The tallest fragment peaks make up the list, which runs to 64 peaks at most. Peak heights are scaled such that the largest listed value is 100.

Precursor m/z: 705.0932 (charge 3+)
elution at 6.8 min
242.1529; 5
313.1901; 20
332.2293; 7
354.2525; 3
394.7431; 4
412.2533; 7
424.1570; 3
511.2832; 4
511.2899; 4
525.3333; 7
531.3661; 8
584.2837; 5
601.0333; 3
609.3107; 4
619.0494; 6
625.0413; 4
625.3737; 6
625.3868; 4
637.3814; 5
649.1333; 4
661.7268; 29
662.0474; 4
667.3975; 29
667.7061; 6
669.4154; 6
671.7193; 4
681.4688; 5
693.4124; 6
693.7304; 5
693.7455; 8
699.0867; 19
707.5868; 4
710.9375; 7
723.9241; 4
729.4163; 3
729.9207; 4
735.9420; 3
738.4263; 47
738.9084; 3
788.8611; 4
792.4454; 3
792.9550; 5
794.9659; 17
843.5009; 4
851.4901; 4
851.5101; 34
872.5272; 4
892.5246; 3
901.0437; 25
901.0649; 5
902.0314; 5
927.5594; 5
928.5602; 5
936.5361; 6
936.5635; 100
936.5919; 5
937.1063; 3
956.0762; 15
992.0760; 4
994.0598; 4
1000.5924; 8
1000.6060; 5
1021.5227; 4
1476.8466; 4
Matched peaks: 332.23 -> y3, 531.37 -> y5, 892.52 -> y8, 511.28 -> y9^2+, 738.43 -> y13^2+, 794.97 -> y14^2+, 851.51 -> y15^2+, 901.04 -> y16^2+, 601.03 -> y16^3+, 936.56 -> y17^2+, 1000.59 -> y18^2+, 667.40 -> y18^3+, 242.15 -> b2, 313.19 -> b3, 412.25 -> b4, 525.33 -> b5, 729.42 -> y13-H2O^2+, 729.92 -> y13-NH3^2+, 927.56 -> y17-H2O^2+, 992.08 -> y18-NH3^2+, 699.09 -> p-H2O^3+, 354.25 -> internal PKK
Match: IQAVLLPKKTESHHKAKGK (99%)
Precursor error: +2.2 ppm | Share of listed intensity explained: 62% | Cleavages seen: 10 of 18 | Neutral mass: 2112.258 Da

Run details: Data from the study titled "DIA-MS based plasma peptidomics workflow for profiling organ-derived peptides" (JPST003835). The sample was prepared from Mus musculus. Sample details: material: liver; extract: endogenous peptide extract. Prep note: protease digestion skipped. Tandem mass spectra were obtained on timsTOF HT.